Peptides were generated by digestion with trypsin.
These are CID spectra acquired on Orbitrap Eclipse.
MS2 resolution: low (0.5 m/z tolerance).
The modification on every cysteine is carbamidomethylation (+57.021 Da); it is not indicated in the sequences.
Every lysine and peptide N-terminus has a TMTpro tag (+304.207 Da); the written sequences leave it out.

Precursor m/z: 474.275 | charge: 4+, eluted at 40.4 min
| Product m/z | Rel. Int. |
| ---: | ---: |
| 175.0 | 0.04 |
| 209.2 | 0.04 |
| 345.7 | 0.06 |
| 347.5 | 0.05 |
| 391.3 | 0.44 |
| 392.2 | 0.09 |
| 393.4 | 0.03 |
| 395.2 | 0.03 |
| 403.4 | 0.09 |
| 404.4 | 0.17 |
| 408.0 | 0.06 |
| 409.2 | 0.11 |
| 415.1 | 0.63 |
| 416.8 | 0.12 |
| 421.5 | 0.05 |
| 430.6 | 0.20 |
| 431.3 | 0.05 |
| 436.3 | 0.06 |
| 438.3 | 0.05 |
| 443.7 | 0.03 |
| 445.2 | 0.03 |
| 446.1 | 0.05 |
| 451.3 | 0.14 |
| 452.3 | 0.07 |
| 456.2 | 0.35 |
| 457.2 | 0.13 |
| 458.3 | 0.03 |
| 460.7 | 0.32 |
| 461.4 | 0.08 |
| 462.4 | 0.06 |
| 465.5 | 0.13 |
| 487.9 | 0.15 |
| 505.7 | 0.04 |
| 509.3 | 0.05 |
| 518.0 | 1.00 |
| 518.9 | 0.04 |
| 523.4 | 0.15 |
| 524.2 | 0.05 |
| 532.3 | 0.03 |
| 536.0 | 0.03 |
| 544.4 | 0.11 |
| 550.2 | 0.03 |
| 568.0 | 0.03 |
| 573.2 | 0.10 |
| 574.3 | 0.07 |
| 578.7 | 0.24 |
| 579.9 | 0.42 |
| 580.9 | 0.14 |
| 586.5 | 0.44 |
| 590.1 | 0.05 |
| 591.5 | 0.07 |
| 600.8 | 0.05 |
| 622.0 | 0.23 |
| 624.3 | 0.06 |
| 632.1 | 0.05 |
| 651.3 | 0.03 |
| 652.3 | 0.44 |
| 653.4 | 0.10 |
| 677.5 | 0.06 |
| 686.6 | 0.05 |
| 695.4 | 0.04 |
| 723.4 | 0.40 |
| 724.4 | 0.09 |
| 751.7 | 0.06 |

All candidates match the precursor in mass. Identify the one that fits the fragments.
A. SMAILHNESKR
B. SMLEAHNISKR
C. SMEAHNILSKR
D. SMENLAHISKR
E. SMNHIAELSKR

Choose C, SMEAHNILSKR. Totals of matched b and y ions: 11 for A, 12 for B, 22 for C, 14 for D and 11 for E.

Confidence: 99%
Peak assignments:
  175.0 y(1)
  404.4 y(4)^2
  460.7 y(5)^2
  518.0 y(6)^2
  586.5 y(7)^2
  391.3 y(7)^3
  622.0 y(8)^2
  415.1 y(8)^3
  686.6 y(9)^2
  523.4 b(2)
  652.3 b(3)
  723.4 b(4)
  430.6 b(5)^2
  487.9 b(6)^2
  544.4 b(7)^2
  624.3 a(3)
  524.2 b(2) 13C
  653.4 b(3) 13C
  724.4 b(4) 13C